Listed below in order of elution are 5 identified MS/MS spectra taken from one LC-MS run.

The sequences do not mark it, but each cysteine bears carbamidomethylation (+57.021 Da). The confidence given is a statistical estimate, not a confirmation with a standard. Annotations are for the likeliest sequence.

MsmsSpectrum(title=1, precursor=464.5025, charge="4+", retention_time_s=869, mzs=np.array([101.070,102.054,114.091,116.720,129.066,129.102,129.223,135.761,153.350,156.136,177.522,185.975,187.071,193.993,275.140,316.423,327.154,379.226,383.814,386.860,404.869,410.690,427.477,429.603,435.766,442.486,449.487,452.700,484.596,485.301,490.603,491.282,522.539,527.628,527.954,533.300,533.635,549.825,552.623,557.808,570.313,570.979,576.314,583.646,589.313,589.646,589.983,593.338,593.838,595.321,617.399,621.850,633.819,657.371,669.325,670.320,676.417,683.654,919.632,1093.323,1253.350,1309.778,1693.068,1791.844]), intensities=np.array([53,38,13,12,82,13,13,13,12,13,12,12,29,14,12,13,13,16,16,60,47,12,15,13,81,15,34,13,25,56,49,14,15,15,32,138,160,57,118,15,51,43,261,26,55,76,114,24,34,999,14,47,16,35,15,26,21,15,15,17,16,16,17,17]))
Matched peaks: 379.226 is y7++, 435.766 is y8++, 485.301 is y9++, 549.825 is y10++, 593.338 is y11++, 621.850 is y12++, 657.371 is y13++, 533.300 is y15+++, 576.314 is y16+++, 595.321 is y17+++, 129.066 is b2, 670.320 is b7, 129.102 is y1-H2O, 327.154 is b7-NH3++, 101.070 is a2, 187.071 is int(GE), 102.054 is imm. E, 533.635 is y15+++ 13C, 593.838 is y11++ 13C
Putative peptide: AGEQRAGSEVISRGGPRK
Confidence in the match: high, 99%
Chemical formula: C75H131N29O26
Calculated monoisotopic mass: 1853.9820 Da
Bonds covered: 10 of 17
From protein: TRIO and F-actin-binding protein (TRIOBP, Q9H2D6)

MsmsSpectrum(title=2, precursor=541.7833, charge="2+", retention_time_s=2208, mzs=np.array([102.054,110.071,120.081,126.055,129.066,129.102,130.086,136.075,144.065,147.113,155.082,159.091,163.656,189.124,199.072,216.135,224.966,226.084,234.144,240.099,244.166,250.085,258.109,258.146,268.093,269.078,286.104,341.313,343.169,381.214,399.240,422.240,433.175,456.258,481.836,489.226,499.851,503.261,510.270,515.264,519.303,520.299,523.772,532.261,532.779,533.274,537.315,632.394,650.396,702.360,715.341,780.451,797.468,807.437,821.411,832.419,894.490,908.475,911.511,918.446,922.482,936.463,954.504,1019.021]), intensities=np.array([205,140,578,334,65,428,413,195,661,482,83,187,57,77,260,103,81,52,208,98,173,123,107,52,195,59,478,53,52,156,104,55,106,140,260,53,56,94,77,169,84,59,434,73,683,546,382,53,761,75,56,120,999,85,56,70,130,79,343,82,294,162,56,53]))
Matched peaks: 147.113 is y1, 234.144 is y2, 381.214 is y3, 537.315 is y4, 650.396 is y5, 797.468 is y6, 399.240 is y6++, 911.511 is y7, 456.258 is y7++, 286.104 is b2, 433.175 is b3, 702.360 is b5, 936.463 is b7, 129.102 is y1-H2O, 130.086 is y1-NH3, 216.135 is y2-H2O, 519.303 is y4-H2O, 632.394 is y5-H2O, 780.451 is y6-NH3, 894.490 is y7-NH3, 268.093 is b2-H2O, 269.078 is b2-NH3, 343.169 is b5-NH3++, 918.446 is b7-H2O, 144.065 is a1, 258.109 is a2, 532.779 is precursor-H2O++, 533.274 is precursor-NH3++, 102.054 is imm. E, 120.081 is imm. F
Putative peptide: [Acetyl]-ENFIRFSK
Confidence in the match: high, 99%
Chemical formula: C50H75N13O14
Calculated monoisotopic mass: 1081.5556 Da
Bonds covered: 7 of 7
From protein: Neutrophil gelatinase-associated lipocalin (LCN2, P80188)

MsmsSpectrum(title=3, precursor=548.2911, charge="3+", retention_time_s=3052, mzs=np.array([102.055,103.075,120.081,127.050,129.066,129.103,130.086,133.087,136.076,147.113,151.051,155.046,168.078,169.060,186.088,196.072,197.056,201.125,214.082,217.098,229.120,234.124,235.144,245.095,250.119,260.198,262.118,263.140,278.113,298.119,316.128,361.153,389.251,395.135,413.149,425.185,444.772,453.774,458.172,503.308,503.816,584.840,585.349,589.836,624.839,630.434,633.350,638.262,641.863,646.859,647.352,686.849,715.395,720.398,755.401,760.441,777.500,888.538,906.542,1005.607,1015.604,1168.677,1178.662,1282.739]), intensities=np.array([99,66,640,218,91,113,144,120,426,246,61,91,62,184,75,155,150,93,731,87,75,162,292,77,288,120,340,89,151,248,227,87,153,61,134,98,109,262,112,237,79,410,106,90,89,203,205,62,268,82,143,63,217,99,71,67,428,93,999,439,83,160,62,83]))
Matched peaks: 147.113 is y1, 260.198 is y2, 630.434 is y5, 777.500 is y6, 389.251 is y6++, 906.542 is y7, 453.774 is y7++, 1005.607 is y8, 503.308 is y8++, 1168.677 is y9, 584.840 is y9++, 641.863 is y10++, 715.395 is y11++, 214.082 is b2, 361.153 is b3, 638.262 is b5, 129.103 is y1-H2O, 130.086 is y1-NH3, 888.538 is y7-H2O, 444.772 is y7-H2O++, 633.350 is y10-NH3++, 196.072 is b2-H2O, 197.056 is b2-NH3, 458.172 is b4-NH3, 186.088 is a2, 201.125 is int(VE-CO), 229.120 is int(VE), 234.124 is int(NF-CO), 235.144 is int(YV-CO), 250.119 is int(NY-CO), 262.118 is int(NF), 263.140 is int(YV), 278.113 is int(NY), 425.185 is int(FNY), 102.055 is imm. E, 120.081 is imm. F, 136.076 is imm. Y
Putative peptide: [Acetyl]-GNFNYVEFTRILK
Confidence in the match: high, 99%
Chemical formula: C77H115N19O21
Calculated monoisotopic mass: 1641.8515 Da
Bonds covered: 9 of 12
From protein: Myosin regulatory light polypeptide 9 (MYL9, P24844)

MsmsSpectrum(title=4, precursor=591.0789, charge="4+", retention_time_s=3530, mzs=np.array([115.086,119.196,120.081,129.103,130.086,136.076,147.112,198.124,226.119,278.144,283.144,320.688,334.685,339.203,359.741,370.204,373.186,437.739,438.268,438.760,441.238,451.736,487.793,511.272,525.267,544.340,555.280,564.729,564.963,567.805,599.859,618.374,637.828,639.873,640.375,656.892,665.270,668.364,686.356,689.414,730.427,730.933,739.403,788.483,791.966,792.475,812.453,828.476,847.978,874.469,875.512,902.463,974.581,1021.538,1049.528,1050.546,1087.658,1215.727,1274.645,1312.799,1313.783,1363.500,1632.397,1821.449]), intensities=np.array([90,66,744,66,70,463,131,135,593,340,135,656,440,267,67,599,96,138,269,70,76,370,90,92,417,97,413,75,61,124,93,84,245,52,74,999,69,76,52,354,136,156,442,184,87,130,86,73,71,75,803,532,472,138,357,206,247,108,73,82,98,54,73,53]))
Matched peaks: 147.112 is y1, 618.374 is y5, 689.414 is y6, 788.483 is y7, 875.512 is y8, 974.581 is y9, 487.793 is y9++, 1087.658 is y10, 544.340 is y10++, 1215.727 is y11, 656.892 is y12++, 730.427 is y13++, 441.238 is b3, 555.280 is b4, 278.144 is b4++, 668.364 is b5, 334.685 is b5++, 739.403 is b6, 370.204 is b6++, 902.463 is b7, 451.736 is b7++, 1049.528 is b8, 525.267 is b8++, 1274.645 is b10, 637.828 is b10++, 129.103 is y1-H2O, 130.086 is y1-NH3, 599.859 is y11-NH3++, 874.469 is a7, 1021.538 is a8, 198.124 is int(PQ-CO), 226.119 is int(PQ), 339.203 is int(PQI), 373.186 is int(FPQ), 438.268 is int(PQIV), 120.081 is imm. F, 136.076 is imm. Y, 730.933 is y13++ 13C
Putative peptide: FRHNIAYFPQIVSVAARMLK
Confidence in the match: high, 99%
Chemical formula: C110H173N31O25S
Calculated monoisotopic mass: 2360.2940 Da
Bonds covered: 14 of 19
From protein: Isochorismatase domain-containing protein 2 (ISOC2, Q96AB3)

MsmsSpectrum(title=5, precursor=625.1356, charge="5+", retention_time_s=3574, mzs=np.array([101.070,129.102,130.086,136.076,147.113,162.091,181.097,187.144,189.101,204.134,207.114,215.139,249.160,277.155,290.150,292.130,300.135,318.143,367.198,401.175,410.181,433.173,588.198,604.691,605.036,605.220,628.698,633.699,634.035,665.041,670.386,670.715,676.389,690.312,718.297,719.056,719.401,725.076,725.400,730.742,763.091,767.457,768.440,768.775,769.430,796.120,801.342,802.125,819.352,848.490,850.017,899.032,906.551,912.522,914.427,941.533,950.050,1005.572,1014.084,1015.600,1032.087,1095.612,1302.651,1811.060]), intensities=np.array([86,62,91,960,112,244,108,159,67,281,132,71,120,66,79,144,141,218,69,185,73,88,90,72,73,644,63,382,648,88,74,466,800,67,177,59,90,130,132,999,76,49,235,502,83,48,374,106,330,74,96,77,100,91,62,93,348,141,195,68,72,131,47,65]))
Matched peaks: 147.113 is y1, 204.134 is y2, 367.198 is y3, 604.691 is y16+++, 950.050 is y17++, 633.699 is y17+++, 1014.084 is y18++, 676.389 is y18+++, 1095.612 is y19++, 730.742 is y19+++, 768.440 is y20+++, 802.125 is y21+++, 318.143 is b2, 433.173 is b3, 605.220 is b5, 718.297 is b6, 819.352 is b7, 129.102 is y1-H2O, 130.086 is y1-NH3, 941.533 is y17-NH3++, 1005.572 is y18-NH3++, 300.135 is b2-H2O, 588.198 is b5-NH3, 801.342 is b7-H2O, 914.427 is b8-H2O, 162.091 is a1, 290.150 is a2, 690.312 is a6, 187.144 is int(LT-CO), 215.139 is int(LT), 249.160 is int(LY-CO), 277.155 is int(LY), 292.130 is int(YQ), 101.070 is imm. Q, 136.076 is imm. Y, 634.035 is y17+++ 13C, 768.775 is y20+++ 13C
Putative peptide: [Acetyl]-FQDGDLTLYQSNTILRHLGRTLGLYGK
Confidence in the match: fairly high, 90%
Chemical formula: C140H221N39O42
Calculated monoisotopic mass: 3120.6356 Da
Bonds covered: 12 of 26
From protein: Glutathione S-transferase P (GSTP1, P09211)

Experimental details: In terms of species, the sample is from Homo sapiens. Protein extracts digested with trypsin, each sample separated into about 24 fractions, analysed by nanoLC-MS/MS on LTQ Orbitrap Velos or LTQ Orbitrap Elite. Peptides were produced with trypsin as the protease. MS2 fragmentation method: HCD.